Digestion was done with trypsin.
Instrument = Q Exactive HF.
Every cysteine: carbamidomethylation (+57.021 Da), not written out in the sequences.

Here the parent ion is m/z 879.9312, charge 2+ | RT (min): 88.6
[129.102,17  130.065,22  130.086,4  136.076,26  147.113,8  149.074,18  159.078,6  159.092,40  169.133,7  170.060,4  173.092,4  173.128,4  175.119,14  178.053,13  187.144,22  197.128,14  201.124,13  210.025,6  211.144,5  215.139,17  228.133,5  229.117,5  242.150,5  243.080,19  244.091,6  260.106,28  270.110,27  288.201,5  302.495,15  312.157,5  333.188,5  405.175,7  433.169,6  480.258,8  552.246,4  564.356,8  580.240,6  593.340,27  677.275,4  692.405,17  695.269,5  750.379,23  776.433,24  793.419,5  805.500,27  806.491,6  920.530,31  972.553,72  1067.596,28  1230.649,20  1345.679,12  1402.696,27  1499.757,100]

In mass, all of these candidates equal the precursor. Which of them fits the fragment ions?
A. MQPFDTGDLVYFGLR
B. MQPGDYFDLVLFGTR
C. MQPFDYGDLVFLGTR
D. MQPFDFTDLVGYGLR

B. The b and y ions that match come to 6 for A, 14 for B, 10 for C and 6 for D.

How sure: very strong, 99%
Matched peaks:
136.076 immonium Y
159.078 GT internal
175.119 y_1
201.124 DL-28 internal
229.117 DL internal
243.080 b_2-17
260.106 b_2
270.110 PGD internal
333.188 y_3
433.169 PGDY internal
480.258 y_4
580.240 PGDYF internal
593.340 y_5
692.405 y_6
695.269 PGDYFD internal
750.379 y_13(2+)
805.500 y_7
920.530 y_8
1067.596 y_9
1230.649 y_10
1345.679 y_11
1402.696 y_12
1499.757 y_13